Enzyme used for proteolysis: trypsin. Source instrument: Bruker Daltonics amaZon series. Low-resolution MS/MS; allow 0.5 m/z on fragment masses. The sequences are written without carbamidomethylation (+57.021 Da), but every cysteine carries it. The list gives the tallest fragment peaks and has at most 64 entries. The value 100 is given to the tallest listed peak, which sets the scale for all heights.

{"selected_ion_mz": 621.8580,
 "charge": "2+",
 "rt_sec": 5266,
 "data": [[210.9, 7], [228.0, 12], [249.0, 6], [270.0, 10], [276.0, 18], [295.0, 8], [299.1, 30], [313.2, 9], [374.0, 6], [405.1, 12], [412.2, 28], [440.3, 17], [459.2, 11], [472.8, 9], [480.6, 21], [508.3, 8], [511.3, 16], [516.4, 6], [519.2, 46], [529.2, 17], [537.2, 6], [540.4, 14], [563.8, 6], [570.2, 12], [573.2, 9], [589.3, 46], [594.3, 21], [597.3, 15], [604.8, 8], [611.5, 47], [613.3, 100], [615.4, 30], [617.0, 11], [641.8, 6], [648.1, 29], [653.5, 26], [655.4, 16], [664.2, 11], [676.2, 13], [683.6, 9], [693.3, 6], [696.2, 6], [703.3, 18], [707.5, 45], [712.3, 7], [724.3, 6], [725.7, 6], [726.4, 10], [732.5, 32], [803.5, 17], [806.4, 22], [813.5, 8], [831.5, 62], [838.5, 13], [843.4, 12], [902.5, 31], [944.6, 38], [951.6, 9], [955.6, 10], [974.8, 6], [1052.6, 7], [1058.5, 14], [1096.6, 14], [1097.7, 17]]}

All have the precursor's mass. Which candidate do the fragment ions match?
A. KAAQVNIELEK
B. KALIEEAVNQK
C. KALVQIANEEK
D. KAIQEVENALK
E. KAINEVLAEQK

Chosen: C (KALVQIANEEK).

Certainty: 0.98
Fragment annotation:
- 613.3: precursor-H2O++
- 831.5: y7+
- 519.2: y4+
- 707.5: b7-NH3+
- 412.2: b4+
- 653.5: b6+
- 703.3: y6+
- 276.0: y2+
- 1096.6: b10+
- 540.4: b5+
- 838.5: b8+
- 405.1: y3+
- 573.2: y5-NH3+
- 313.2: b3+
- 295.0: b3-H2O+
- 724.3: b7+